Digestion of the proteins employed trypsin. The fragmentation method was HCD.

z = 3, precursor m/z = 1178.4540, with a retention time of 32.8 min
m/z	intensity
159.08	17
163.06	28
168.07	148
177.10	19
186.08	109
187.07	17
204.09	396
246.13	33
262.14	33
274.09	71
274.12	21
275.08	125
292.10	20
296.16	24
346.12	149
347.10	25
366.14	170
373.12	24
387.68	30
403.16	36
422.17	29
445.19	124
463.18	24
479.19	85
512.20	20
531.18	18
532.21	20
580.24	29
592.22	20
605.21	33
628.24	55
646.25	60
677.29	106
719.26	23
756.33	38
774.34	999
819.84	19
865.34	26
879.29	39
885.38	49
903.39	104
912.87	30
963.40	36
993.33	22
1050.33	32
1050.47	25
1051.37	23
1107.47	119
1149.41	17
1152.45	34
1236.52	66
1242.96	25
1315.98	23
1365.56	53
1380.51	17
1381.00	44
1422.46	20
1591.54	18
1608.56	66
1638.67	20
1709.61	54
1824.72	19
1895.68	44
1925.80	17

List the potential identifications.
NC(+57.02)AVC(+57.02)NC(+57.02)GGGPC(+57.02)DSVTGEC(+57.02)LEEGFEPPTGC(+57.02)DK (99%)

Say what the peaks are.
262.14 → y2
422.17 → y3
479.19 → y4
580.24 → y5
677.29 → y6
774.34 → y7
387.68 → y7²⁺
903.39 → y8
1107.47 → y10
1236.52 → y11
1365.56 → y12
1638.67 → y14
819.84 → y14²⁺
1824.72 → y16
912.87 → y16²⁺
1925.80 → y17
963.40 → y17²⁺
275.08 → b2
346.12 → b3
445.19 → b4
605.21 → b5
719.26 → b6
879.29 → b7
993.33 → b9
1422.46 → b13
1608.56 → b15
1709.61 → b16
1895.68 → b18
756.33 → y7-H2O
885.38 → y8-H2O
1591.54 → b15-NH3
159.08 → internal-TG
187.07 → internal-GE
246.13 → internal-C(+57.02)L-CO
274.12 → internal-C(+57.02)L
296.16 → internal-PPT
347.10 → internal-GEC(+57.02)
373.12 → internal-PC(+57.02)D
403.16 → internal-EC(+57.02)L
463.18 → internal-EEGF
531.18 → internal-PTGC(+57.02)D
532.21 → internal-EC(+57.02)LE
628.24 → internal-PPTGC(+57.02)D

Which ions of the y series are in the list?
y2, y3, y4, y5, y6, y7, y8, y10, y11, y12, y14, y16 and y17.

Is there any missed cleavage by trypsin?
Zero.

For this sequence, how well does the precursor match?
Referenced to the computed m/z of 1178.4541, the error is -0.1 ppm.